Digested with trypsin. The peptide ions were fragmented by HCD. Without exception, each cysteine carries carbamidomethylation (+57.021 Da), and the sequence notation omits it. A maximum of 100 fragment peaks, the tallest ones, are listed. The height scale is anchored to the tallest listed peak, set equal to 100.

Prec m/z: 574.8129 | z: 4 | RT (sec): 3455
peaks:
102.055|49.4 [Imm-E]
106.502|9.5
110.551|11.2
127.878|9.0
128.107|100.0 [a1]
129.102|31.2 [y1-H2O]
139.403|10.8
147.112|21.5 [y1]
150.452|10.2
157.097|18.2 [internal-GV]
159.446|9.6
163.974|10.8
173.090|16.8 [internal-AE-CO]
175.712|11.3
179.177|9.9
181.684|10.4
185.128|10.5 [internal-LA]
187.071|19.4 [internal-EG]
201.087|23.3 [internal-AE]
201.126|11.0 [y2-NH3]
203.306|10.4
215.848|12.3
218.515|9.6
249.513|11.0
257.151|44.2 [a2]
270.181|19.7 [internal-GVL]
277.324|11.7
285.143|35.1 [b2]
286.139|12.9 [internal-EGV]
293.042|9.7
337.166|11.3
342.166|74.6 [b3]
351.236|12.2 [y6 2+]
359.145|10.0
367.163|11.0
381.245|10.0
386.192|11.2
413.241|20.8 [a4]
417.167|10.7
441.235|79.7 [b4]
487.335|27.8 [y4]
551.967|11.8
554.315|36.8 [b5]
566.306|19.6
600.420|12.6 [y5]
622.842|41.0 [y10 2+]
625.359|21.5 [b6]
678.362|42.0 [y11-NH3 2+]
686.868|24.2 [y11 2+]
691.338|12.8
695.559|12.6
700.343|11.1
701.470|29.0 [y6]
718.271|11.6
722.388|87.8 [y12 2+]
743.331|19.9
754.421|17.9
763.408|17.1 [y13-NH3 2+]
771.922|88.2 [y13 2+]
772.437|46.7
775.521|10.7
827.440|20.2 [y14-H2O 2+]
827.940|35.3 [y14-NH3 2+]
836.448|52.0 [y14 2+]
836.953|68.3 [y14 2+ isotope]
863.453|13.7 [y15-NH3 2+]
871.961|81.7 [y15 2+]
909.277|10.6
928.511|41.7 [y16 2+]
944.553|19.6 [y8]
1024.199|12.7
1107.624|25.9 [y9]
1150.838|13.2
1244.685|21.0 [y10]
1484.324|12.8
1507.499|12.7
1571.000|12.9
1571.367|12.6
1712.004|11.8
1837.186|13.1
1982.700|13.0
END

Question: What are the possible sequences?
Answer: (+42.01)-LEGVLAEVAQHYQDTLIRAK
Assignment confidence: 99%
Close rivals: none

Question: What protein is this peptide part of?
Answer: Ras GTPase-activating-like protein IQGAP1 (IQGAP1, P46940), residues 568 to 587.

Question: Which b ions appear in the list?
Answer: b2, b3, b4, b5 and b6.

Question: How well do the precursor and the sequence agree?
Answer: The computed m/z is 574.8129; the error is therefore +0.1 ppm.